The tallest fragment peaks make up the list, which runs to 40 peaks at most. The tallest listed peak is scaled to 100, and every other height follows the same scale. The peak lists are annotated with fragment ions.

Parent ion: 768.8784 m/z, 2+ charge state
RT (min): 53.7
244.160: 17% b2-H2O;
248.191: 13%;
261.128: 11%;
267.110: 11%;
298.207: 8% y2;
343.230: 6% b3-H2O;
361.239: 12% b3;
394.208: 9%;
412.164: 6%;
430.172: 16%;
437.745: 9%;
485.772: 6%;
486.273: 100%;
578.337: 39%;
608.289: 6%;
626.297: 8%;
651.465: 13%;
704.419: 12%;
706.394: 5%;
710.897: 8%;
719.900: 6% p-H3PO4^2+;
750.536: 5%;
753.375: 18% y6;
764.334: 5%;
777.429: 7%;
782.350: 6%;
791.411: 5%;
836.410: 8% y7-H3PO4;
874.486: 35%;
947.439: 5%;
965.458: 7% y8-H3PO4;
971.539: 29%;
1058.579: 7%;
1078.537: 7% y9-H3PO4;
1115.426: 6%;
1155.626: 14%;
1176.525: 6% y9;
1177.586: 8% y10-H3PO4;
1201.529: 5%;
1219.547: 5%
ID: EK[+4.0251]VIET[+79.9663]PENDFK[+4.0251]
Reliability: 99%
Mass error: +4.0 ppm; Explained intensity: 20%; Bonds covered: 3 of 11; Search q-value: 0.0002; Protein's organism: Homo sapiens

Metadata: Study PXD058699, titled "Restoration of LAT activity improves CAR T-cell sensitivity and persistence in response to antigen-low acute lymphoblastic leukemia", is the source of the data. The sample was taken from Homo sapiens. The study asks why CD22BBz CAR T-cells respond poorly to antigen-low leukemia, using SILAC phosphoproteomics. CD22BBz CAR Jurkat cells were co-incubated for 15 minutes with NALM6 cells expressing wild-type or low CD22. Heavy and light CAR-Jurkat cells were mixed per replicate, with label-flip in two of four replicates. Conditions of this sample: strain: Jurkat (CD22BBz CAR clone) co-incubated with NALM6; material: cells; time: 15 min co-incubation; extract: phosphopeptides (TiO2 and Fe-NTA enrichment); fraction: high pH fraction 11. The digest was prepared with trypsin. Fragmentation was carried out by HCD, with Q Exactive HF-X as the instrument.